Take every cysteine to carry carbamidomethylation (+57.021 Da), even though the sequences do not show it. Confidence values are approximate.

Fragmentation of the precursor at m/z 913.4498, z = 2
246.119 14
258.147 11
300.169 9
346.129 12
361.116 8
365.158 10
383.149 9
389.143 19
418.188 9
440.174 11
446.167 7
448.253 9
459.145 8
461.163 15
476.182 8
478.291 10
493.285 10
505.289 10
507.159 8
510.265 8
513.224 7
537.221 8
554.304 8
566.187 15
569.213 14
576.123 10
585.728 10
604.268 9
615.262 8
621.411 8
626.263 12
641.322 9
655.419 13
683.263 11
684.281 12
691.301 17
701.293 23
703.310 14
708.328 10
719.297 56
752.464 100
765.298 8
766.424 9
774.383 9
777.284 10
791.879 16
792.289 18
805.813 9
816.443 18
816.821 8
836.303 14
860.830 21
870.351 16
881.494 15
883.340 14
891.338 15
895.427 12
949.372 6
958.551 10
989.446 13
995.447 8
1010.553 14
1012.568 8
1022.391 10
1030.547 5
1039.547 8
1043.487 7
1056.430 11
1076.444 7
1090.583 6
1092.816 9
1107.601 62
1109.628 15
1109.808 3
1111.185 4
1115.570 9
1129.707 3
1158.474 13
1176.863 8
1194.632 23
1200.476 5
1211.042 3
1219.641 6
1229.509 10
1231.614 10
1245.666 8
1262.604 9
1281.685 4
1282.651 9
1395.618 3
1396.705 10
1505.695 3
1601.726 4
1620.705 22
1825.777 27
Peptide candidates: {"GVSWDSSPEEPGPLLQK": 0.99}
Modified residues: none | Molecular formula: C81H124N20O28 | Error: -2.4 ppm | Intensity explained: 34% | Bond coverage: 9 of 16 | Protein: Inositol 1,4,5-triphosphate receptor associated 1 (Irag1, Q9WUX5) | Organism: Mus musculus | Observed mass: 1824.885 Da | Order not shown by the fragments: G1-S3, G12-K17
Fragment assignments: 752.464 = y7; 1107.601 = y10; 719.297 = b7; 1194.632 = y11; 701.293 = b7-H2O; 389.143 = internal-SWD; 691.301 = a7; 791.879 = y14++; 881.494 = y8; 1010.553 = y9; 655.419 = y6; 1056.430 = b10-H2O; 258.147 = y2-NH3; 1396.705 = y13; 554.304 = y10++; 1090.583 = y10-NH3; 1281.685 = y12

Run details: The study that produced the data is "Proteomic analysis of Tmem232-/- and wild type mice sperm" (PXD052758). This sample is of Mus musculus origin. Sample details: material: sperm from caudal epididymis; time: 8 weeks old; multiplexed genotypes: Tmem232 knockout and wild type. Cleaved with trypsin. Mass spectrometer: timsTOF Pro. Fragments with a clear isotope pattern were recalculated as singly charged ions.